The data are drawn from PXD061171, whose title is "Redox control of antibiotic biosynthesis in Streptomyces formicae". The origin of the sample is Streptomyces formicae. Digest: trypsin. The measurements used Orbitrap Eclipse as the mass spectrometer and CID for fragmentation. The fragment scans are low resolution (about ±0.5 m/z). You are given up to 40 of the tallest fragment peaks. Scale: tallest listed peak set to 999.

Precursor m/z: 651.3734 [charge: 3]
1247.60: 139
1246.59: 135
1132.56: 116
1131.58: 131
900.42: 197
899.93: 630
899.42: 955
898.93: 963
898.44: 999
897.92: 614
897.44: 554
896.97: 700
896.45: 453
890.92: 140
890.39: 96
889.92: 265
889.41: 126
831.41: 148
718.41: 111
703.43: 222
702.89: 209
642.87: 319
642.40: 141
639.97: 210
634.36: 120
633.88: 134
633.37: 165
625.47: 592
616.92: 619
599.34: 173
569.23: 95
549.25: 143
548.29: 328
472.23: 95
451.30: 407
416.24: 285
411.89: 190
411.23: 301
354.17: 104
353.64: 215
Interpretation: (+304.21)-QDVAQAVDDVK(+304.21)R [0.90]
Elemental formula: C71[13C]14H144N20[15N]4O27; Explained intensity: 14%; Cleavages seen: 5 of 11; Protein match: non-specific serine/threonine protein kinase (KY5_3300c, A0A291Q9T1); Protein positions: 329-340; Species: Streptomyces formicae; Neutral mass: 1951.098 Da
Peak annotations: 411.23 is y4 2+, 702.89 is y10 2+, 548.29 is b2, 718.41 is b4, 1131.58 is b8, 1246.59 is b9, 889.92 is b11 2+, 549.25 is b2 isotope, 1132.56 is b8 isotope